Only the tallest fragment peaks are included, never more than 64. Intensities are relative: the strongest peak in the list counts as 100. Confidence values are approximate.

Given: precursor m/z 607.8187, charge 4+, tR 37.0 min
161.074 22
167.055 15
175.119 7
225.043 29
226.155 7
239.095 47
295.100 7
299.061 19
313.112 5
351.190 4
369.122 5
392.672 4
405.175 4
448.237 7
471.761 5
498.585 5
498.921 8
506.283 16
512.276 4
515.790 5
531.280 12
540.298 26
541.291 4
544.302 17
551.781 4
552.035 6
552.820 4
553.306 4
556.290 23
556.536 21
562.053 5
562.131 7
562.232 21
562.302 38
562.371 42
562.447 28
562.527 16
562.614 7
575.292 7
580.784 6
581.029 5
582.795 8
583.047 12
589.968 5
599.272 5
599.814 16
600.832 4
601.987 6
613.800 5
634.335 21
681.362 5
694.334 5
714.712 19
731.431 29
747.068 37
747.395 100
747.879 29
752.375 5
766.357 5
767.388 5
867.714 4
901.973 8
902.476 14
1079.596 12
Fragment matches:
* 747.068 = y24+++
* 731.431 = y6
* 540.298 = y10++
* 634.335 = y12++
* 714.712 = y23+++
* 506.283 = y4
* 902.476 = y19++ isotope
* 1079.596 = y10
* 531.280 = y16+++
* 901.973 = y19++
* 175.119 = y1
* 752.375 = b17++
* 512.276 = y15+++
Call: [+42.0106]-M[+15.9949]PGGPKPGGGPGLSTPGGHPKPPHR - 90%
Mods: acetylation on the N-terminus and oxidation on M1; Chemical formula: C106H166N34O30S; Monoisotopic mass: 2427.2230 Da; Precursor mass error: +9.3 ppm; Intensity explained: 24%; Bond coverage: 11 of 24; Residues whose order the peaks leave open: G3-K6, P7-G9, P11-L13, S14-T15, P16-G17, G18-H19, P20-K21, P22-H24

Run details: The specimen is from Homo sapiens. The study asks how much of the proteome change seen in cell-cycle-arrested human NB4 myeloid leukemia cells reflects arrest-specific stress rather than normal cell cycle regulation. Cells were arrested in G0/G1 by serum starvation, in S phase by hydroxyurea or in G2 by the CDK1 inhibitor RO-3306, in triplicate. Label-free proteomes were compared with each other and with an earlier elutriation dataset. Sample conditions: strain: NB4; material: cells; medium: RPMI-1640; method: label-free nanoLC-MS/MS, Q Exactive, Top10 HCD. Cleaved with trypsin. Fragmented by HCD.